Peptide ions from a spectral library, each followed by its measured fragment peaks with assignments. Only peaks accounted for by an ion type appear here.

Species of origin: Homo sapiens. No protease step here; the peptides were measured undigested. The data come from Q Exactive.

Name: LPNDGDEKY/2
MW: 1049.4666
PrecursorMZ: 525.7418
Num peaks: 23
136.08 10 imm. Y
182.08 9 y1
183.15 7 a2
211.14 4 b2
212.10 6 PN internal
310.18 7 y2
327.13 5 PND internal
402.13 2 NDGD internal
421.21 5 y3-18
439.22 10 y3
460.19 3 y8-18^2+
499.18 17 PNDGD internal
611.27 6 y5
612.26 10 b6
628.22 8 PNDGDE internal
713.31 3 a7
726.29 12 y6
741.30 5 b7
823.31 4 y7-17
840.34 32 y7
869.40 3 b8
920.37 14 y8-17
937.39 100 y8
ID confidence: 99%

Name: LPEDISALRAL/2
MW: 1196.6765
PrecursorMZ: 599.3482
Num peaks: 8
132.10 38 y1
183.15 24 a2
211.14 20 b2
630.39 70 y6
743.48 35 y7
858.50 67 y8
987.55 85 y9
1084.60 100 y10
ID confidence: 99%

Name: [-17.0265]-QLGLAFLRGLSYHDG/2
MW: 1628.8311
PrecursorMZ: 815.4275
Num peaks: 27
120.08 5 imm. F
136.08 8 imm. Y
253.09 6 HD internal
328.13 19 y3
367.23 7 a4
395.23 8 b4
466.27 7 b5
491.19 3 y4
578.22 4 y5
613.33 2 b6
720.39 4 b13^2+
882.52 4 b8
904.42 4 y8
922.53 4 b9-17
939.54 3 b9
1017.51 4 y9
1024.63 3 a10
1052.63 8 b10
1111.66 3 a11
1121.64 5 b11-18
1139.65 26 b11
1164.59 12 y10
1235.62 8 y11
1274.72 25 a12
1302.72 70 b12
1554.81 25 b14
1629.83 100 precursor
ID confidence: 99%

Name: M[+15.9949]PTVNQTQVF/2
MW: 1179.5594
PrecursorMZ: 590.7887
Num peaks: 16
166.09 27 y1
212.10 7 QT-18 internal
230.11 5 QT internal
245.10 6 b2
265.15 19 y2
344.16 8 NQT internal
427.20 8 b4-18
445.21 8 b4
559.25 13 b5
623.31 5 b6-64
687.31 31 b6
760.37 7 a7
770.35 100 b7-18
788.36 17 b7
898.40 11 b8-18
916.42 23 b8
ID confidence: 98%

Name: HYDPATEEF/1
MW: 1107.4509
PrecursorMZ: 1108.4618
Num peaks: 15
273.13 10 a2
301.13 13 b2
416.16 43 b3
528.23 13 PATEE internal
584.24 17 b5
667.28 12 b6-18
675.29 9 y6-18
685.29 15 b6
693.31 100 y6
790.32 8 y7-18
796.33 9 b7-18
808.34 28 y7
814.33 37 b7
943.38 57 b8
1090.44 44 precursor-18
ID confidence: 99%